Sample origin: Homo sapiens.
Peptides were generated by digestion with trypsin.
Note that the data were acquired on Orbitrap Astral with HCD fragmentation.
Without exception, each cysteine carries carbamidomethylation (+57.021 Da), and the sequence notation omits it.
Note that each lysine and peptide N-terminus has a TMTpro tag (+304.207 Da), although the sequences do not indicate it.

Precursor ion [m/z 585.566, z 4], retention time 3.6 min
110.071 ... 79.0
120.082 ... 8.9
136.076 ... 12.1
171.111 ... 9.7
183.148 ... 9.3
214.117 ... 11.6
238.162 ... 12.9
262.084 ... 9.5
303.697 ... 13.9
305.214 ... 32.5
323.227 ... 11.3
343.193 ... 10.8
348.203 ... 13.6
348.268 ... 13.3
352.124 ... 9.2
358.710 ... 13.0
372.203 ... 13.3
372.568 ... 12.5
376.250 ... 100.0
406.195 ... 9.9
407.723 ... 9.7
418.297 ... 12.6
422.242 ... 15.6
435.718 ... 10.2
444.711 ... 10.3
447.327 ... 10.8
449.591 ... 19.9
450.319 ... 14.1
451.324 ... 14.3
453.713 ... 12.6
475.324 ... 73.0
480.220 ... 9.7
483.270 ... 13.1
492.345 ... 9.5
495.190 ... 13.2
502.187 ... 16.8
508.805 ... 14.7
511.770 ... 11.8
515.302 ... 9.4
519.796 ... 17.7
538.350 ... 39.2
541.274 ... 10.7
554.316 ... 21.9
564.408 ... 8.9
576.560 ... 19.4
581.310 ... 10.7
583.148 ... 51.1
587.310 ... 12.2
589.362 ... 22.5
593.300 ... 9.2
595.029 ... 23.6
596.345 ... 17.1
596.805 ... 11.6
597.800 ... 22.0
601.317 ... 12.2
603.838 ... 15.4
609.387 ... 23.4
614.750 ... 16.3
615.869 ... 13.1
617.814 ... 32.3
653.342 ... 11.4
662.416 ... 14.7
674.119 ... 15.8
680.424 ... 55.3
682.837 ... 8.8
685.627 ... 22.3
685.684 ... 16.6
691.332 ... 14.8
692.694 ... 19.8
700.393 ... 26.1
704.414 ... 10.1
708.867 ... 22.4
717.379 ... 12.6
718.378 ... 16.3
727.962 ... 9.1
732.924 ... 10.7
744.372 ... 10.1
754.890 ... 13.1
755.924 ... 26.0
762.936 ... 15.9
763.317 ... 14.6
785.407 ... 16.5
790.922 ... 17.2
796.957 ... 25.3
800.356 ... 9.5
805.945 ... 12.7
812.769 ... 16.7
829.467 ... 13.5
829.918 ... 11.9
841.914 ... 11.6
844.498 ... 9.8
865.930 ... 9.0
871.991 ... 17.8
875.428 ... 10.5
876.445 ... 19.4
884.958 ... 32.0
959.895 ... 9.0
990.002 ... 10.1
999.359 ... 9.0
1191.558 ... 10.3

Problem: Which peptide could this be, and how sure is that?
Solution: AVNQNGCTPLHYAASK
P(correct): 99%

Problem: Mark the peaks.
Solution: 376.250 [b1]; 110.071 [immonium H]; 475.324 [b2]; 680.424 [y4]; 538.350 [y2]; 305.214 [tag ion]; 700.393 [b4-NH3]; 609.387 [y3]; 589.362 [b3]; 662.416 [y4-H2O]; 451.324 [y1]; 348.203 [internal PLH]; 754.890 [y11²⁺]; 717.379 [y10-H2O²⁺]; 136.076 [immonium Y]; 653.342 [internal PLHYAA]; 447.327 [a2]; 581.310 [precursor-NH3⁴⁺]; 865.930 [b13²⁺]

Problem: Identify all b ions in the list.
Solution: b1, b2, b3 and b13.

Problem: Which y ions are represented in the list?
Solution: y1, y2, y3, y4 and y11.

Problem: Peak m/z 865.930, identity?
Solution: The signal at m/z 865.930 is annotated b13²⁺: the first 13 residues (AVNQNGCTPLHYA), charge 2+.

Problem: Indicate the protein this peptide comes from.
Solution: 26S proteasome non-ATPase regulatory subunit 10 (PSMD10, O75832), residues 101 to 116.